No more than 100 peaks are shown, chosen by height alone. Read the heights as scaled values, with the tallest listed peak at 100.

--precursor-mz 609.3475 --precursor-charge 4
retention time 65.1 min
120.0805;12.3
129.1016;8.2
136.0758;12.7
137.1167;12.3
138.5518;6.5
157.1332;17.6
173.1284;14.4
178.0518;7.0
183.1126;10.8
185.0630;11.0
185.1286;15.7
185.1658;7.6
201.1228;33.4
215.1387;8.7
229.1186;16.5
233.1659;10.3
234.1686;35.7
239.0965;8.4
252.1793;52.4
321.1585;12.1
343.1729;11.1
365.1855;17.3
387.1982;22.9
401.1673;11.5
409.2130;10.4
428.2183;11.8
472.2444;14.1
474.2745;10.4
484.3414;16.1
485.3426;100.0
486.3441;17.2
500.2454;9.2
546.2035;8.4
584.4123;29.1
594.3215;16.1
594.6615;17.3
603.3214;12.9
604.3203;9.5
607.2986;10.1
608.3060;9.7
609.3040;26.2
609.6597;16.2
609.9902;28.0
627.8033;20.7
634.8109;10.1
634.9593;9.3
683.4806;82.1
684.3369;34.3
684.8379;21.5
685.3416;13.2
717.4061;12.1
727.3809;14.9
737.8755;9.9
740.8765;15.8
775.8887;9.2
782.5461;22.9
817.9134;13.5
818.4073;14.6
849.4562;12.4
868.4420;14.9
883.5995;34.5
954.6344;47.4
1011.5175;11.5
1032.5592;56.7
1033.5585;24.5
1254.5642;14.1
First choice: LDGDVLM[Oxidation]K[Label:13C(6)15N(2)]DVQEIATVVVPK[Label:13C(6)15N(2)]PK[Label:13C(6)15N(2)]
Probability correct: 0.90
Also possible: -
Mass error: -0.2 ppm; Cleavages seen: 10 of 21; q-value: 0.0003
Matched peaks: {"252.1793": "y2", "485.3426": "y4", "584.4123": "y5", "683.4806": "y6", "782.5461": "y7", "883.5995": "y8", "954.6344": "y9", "229.1186": "b2", "401.1673": "b4", "684.3369": "b12^2", "740.8765": "b13^2", "137.1167": "y1-18", "234.1686": "y2-18", "817.9134": "b15-18^2", "201.1228": "a2", "157.1332": "IA-28 internal", "185.1286": "IA internal", "486.3441": "y4 iso1", "684.8379": "b12^2 iso1", "685.3416": "b12^2 iso2"}

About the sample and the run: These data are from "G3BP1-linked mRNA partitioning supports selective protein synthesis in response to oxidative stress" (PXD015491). This sample is of Homo sapiens origin. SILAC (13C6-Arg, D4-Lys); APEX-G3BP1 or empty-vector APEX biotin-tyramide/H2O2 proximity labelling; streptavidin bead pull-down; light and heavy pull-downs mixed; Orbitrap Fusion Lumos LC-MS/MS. Sample conditions: strain: PC-3; material: cells; extract: streptavidin pull-down of APEX-biotinylated proteins; silac mix: light empty-vector APEX control and heavy APEX-G3BP1. The digestion used trypsin. The instrument was Orbitrap Fusion Lumos, and the fragmentation method was HCD.